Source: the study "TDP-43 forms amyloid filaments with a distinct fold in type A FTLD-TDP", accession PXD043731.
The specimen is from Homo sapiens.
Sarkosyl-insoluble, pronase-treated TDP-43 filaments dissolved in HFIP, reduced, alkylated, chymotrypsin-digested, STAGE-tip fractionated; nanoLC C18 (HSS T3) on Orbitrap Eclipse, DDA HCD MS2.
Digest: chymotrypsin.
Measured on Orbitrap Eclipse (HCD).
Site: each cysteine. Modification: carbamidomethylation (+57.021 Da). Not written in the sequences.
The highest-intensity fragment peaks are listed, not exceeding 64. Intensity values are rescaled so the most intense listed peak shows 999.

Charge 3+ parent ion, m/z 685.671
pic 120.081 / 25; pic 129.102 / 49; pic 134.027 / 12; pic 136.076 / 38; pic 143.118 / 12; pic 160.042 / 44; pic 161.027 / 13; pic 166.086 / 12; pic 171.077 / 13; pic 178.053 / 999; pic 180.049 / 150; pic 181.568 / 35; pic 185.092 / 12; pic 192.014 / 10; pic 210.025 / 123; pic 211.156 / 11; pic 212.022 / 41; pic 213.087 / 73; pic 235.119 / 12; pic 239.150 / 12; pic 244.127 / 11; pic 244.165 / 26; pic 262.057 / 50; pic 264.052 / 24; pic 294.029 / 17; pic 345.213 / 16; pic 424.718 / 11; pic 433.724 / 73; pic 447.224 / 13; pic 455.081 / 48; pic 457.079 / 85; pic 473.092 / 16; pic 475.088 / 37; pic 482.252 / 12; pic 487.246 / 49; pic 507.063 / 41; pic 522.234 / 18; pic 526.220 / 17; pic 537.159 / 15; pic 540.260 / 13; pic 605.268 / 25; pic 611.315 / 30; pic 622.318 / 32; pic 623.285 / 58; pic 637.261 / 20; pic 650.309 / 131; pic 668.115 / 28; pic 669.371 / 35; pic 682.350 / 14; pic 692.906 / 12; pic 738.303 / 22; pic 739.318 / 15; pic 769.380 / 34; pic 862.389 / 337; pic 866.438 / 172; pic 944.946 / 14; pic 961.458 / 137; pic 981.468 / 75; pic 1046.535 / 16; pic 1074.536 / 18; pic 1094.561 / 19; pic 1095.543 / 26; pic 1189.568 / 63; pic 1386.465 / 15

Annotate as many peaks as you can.
  120.081 b2-NH3 2+
  129.102 y1-H2O
  136.076 immonium Y
  235.119 b4-H2O 2+
  239.150 b2-NH3
  244.127 b4 2+
  244.165 y2
  345.213 y3
  424.718 y8-H2O 2+
  433.724 y8 2+
  487.246 b4
  522.234 PSAHE internal
  611.315 y5
  622.318 a5
  650.309 b5
  682.350 y6
  769.380 y7
  862.389 b7
  866.438 y8
  961.458 b8
  981.468 y9
  1074.536 b9
  1094.561 y10
  1189.568 b10

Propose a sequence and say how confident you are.
RVCAYPDVIDPSAHETPK (prob. 0.99)

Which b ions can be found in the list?
b4, b5, b7, b8, b9 and b10.

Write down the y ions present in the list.
y2, y3, y5, y6, y7, y8, y9 and y10.

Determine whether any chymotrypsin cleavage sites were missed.
It has none.